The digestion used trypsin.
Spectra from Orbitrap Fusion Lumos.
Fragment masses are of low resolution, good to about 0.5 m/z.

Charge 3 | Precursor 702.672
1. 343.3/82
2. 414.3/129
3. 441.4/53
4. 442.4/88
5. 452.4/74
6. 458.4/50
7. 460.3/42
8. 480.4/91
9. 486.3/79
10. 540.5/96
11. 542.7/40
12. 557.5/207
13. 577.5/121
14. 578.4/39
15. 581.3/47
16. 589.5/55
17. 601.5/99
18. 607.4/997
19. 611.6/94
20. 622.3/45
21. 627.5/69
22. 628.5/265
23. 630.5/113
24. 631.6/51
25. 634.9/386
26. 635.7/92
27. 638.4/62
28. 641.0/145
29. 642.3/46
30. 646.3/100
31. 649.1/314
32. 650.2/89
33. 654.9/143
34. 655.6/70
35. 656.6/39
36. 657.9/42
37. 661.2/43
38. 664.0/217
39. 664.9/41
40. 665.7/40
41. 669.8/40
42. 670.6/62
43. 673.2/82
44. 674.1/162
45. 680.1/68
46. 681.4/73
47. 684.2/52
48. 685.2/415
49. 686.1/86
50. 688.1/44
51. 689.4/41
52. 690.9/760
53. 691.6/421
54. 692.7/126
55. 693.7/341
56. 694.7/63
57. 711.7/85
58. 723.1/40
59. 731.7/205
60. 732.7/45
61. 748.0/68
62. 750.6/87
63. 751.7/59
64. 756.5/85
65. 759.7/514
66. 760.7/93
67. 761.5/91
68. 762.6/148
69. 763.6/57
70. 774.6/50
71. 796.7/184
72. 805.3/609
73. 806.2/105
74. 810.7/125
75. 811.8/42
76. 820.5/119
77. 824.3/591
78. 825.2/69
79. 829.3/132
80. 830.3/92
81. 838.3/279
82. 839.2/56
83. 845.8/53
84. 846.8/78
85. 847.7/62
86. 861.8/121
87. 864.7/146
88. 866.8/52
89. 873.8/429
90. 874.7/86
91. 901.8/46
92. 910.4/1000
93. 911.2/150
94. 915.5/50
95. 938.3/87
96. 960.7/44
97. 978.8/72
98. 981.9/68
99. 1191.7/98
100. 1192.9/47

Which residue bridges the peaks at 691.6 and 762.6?
Taking the difference yields 71.0, in agreement with alanine (A), residue mass 71.0.

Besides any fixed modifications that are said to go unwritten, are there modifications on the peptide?
Nope.

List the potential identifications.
{"EGTPIFDANRNEANYAPAR": 0.99}

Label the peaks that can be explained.
343.3 (y(3)+), 414.3 (y(4)+), 480.4 (b(5)-H2O+), 577.5 (y(5)+), 578.4 (y(5)+ M+1), 607.4 (y(16)+++), 627.5 (b(6)-H2O+), 638.4 (y(11)++), 641.0 (y(17)+++), 664.0 (b(12)-H2O++), 673.2 (b(12)++), 674.1 (y(12)++), 691.6 (y(6)+), 692.7 (y(6)+ M+1), 731.7 (y(13)++), 756.5 (b(14)-H2O++), 762.6 (y(7)+), 763.6 (y(7)+ M+1), 805.3 (y(14)++), 861.8 (y(15)++), 873.8 (b(16)-H2O++), 910.4 (y(16)++), 960.7 (y(17)++)

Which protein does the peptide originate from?
Tyrosinase copper-binding domain-containing protein (SELMODRAFT_116300, D8SFY9), residues 244 to 262 (other genes whose proteins hold it: 5).

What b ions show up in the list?
b12.